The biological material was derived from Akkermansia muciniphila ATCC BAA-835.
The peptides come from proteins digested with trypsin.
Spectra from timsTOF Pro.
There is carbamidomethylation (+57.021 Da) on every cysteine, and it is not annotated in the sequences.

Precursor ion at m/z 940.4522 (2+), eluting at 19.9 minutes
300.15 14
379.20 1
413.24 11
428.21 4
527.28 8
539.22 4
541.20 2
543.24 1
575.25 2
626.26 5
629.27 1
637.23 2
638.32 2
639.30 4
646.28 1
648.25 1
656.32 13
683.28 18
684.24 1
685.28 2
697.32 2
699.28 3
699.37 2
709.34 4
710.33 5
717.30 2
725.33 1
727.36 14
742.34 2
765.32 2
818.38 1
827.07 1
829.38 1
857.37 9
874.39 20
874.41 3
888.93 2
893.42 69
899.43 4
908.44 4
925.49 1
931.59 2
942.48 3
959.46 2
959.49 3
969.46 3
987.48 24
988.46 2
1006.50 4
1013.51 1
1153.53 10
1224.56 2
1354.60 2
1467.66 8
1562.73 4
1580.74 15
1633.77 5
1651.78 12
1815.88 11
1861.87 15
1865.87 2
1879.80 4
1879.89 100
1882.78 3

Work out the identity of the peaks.
y3 (379.20) | y4 (539.22) | y5 (626.26) | y6 (683.28) | y8 (893.42) | y9 (1006.50) | y10 (1153.53) | y11 (1224.56) | y13 (1467.66) | y14 (1580.74) | y15 (1651.78) | b3 (300.15) | b4 (413.24) | b5 (527.28) | b6 (656.32) | b7 (727.36) | b8 (874.39) | b9 (987.48) | y13-H2O^2+ (725.33) | y14-H2O (1562.73) | y15-H2O (1633.77) | y16-NH3^2+ (874.41) | b6-H2O (638.32) | b6-NH3 (639.30) | b7-H2O (709.34) | b7-NH3 (710.33) | b8-NH3 (857.37) | b9-H2O (969.46) | a7 (699.37) | a9 (959.49) | precursor-CH4SO^2+ (908.44) | precursor (1879.89) | int(ALNE) (428.21)

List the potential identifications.
DLALNEAM[+15.9949]IPLGSCTMK, confident

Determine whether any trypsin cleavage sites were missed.
The peptide contains none.

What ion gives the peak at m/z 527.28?
m/z 527.28, ion b5, the first 5 residues (DLALN), charge 1+.

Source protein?
Glycine dehydrogenase (decarboxylating) (gcvP, B2UNH4), residues 487 to 503.

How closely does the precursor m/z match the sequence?
We calculate m/z 940.4517, so the error is +0.5 ppm.